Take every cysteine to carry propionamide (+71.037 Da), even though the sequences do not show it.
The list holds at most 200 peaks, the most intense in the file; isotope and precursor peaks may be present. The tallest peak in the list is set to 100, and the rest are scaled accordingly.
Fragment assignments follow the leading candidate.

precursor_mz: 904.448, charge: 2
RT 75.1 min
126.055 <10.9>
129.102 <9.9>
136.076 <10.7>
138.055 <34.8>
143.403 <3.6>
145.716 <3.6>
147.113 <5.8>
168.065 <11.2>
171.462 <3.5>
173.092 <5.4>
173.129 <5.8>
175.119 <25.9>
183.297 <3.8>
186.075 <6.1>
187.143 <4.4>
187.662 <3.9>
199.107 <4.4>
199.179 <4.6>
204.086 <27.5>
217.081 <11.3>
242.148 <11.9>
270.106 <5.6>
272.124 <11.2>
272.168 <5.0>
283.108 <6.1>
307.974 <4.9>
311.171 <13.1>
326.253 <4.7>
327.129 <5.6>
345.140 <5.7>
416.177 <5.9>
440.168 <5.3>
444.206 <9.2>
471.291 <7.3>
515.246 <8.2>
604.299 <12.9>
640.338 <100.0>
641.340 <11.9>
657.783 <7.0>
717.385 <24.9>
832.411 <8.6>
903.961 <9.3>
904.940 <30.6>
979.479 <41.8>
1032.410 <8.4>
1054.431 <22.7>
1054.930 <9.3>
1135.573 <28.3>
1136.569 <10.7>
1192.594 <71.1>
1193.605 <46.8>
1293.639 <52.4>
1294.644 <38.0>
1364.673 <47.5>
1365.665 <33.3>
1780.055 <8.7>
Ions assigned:
1192.59	y11
1293.64	y12
1364.67	y13
1193.61	y11 iso1
979.48	y8
1294.64	y12 iso1
1365.67	y13 iso1
1135.57	y10
175.12	y1
717.39	y6
604.30	y5
217.08	int(DT)
272.12	b3
1136.57	y10 iso1
129.10	a2
444.21	b5
832.41	y7
515.25	b6
173.09	int(TA)
Candidate: GVDTAATGGVFDISNLDR 99%
Modifications: none
Formula: C76H122N22O29
Intensity explained: 53%
Organism: Homo sapiens
Precursor neutral mass: 1806.881 Da
Specificity: one end was not made by the enzyme
Residues the ladder does not order: G1-D3, T4-A5, G9-V10, S14-D17

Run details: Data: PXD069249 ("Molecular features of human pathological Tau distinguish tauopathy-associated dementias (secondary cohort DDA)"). Organism: Homo sapiens. The sample: material: brain tissue, Brodmann area 39; extract: sarkosyl-insoluble fraction; clinical group: Pick's disease. Cleaved with trypsin. Spectra were recorded on Q Exactive HF using HCD fragmentation.